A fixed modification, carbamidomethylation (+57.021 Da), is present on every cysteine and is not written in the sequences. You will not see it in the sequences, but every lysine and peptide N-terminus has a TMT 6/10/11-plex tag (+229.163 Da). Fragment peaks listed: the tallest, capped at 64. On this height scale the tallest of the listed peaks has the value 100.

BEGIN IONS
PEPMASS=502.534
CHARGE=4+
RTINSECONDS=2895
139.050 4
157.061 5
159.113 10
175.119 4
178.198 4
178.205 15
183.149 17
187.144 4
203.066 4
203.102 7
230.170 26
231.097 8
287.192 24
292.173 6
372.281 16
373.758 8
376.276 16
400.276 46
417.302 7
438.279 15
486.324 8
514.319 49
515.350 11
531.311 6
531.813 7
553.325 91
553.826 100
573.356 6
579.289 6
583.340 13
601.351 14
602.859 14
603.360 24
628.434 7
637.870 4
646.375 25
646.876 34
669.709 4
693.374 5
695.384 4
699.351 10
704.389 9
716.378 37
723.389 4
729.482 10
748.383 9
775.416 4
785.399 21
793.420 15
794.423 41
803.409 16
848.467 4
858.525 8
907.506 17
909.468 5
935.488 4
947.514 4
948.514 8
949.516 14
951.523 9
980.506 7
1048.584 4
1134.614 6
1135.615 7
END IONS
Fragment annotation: 203.066 is internal SD, 203.102 is internal TE-CO, 230.170 is tag ion, 231.097 is internal TE, 287.192 is b1, 372.281 is a2, 373.758 is y4++, 376.276 is y1, 400.276 is b2, 438.279 is y5++, 486.324 is a3, 514.319 is b3, 515.350 is y2-NH3, 553.325 is y7++, 553.826 is y7++ isotope, 573.356 is a4, 583.340 is b4-H2O, 601.351 is b4, 602.859 is y8++, 628.434 is y3-NH3, 646.375 is y9++, 646.876 is y9++ isotope, 669.709 is parent+++, 699.351 is b5-NH3, 716.378 is b5, 729.482 is y4-NH3, 775.416 is a6, 785.399 is b6-H2O, 803.409 is b6, 858.525 is y5-NH3
Interpretation: GLNSDSVTEETLRK
Confidence in the match: very strong
Elemental formula: C79[13C]8H149N21[15N]2O30; Calculated mass: 2006.1050 Da; Matched intensity: 69%; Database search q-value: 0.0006; Protein match: Carbamoyl-phosphate synthase [ammonia], mitochondrial (Cps1, Q8C196); Residues: 893-906; Taxon: Mus musculus; Stretches of unproven order: T8-E9, T11-R13

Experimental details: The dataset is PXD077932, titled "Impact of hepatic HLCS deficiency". The specimen is from Mus musculus. Conditions of this sample: run type: fraction series; material: liver; genotype: Hlcs floxed; time: 24 h fasted; tmt mix: eGFP-injected control and iCre-injected Hlcs liver knockout; fraction: 13. The proteins had been digested by trypsin. Which instrument and fragmentation? Orbitrap Fusion Lumos and HCD.